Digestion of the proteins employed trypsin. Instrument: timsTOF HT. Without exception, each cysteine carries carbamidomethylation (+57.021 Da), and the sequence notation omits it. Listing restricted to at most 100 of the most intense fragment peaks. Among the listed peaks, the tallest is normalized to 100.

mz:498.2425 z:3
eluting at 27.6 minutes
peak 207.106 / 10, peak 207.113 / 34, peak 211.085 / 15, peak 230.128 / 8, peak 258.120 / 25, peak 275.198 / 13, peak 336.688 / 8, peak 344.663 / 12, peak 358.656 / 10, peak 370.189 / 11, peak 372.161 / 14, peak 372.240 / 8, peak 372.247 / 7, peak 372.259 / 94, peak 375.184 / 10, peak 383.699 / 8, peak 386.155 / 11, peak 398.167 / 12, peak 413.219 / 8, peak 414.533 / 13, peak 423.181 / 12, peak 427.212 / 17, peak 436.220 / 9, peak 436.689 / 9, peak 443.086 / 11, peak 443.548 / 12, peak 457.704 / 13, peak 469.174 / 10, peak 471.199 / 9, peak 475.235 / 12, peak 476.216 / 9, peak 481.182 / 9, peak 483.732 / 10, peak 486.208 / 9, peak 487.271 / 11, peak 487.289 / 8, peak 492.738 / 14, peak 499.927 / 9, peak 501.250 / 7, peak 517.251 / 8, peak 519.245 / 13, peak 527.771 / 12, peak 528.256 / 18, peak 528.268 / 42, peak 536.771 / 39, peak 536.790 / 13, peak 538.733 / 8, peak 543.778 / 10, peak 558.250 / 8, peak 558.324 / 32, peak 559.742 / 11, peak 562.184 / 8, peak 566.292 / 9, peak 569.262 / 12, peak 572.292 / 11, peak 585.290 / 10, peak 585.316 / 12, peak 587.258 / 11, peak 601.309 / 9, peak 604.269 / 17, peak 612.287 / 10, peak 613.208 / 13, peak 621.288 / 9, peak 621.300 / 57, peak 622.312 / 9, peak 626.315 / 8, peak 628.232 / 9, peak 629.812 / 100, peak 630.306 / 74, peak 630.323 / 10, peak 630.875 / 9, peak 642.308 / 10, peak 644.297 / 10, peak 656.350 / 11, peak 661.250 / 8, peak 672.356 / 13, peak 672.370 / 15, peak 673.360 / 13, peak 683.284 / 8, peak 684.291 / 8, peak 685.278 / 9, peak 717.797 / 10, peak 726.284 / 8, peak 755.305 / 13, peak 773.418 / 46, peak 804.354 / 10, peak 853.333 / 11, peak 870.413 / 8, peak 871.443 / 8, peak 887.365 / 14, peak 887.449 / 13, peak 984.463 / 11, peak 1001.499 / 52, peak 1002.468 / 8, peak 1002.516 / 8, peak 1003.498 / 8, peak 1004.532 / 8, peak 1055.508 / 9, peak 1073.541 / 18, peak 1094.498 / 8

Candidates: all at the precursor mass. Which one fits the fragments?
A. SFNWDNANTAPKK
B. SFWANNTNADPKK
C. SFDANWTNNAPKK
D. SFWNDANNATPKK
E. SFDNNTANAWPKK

B
How many b and y ions match? 2 for A, 11 for B, 4 for C, 3 for D and 3 for E.

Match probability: 0.99
Explained peaks: y3 at 372.259; y4 at 487.289; y5 at 558.324; y6 at 672.370; y6(2+) at 336.688; y7 at 773.418; y8 at 887.449; y9 at 1001.499; y9(2+) at 501.250; y10(2+) at 536.771; y11(2+) at 629.812; y9-NH3 at 984.463; y9-NH3(2+) at 492.738; y10-NH3 at 1055.508; y10-H2O(2+) at 527.771; y10-NH3(2+) at 528.256; y11-NH3(2+) at 621.300; a2 at 207.113; int(NADP) at 398.167; int(WANN) at 486.208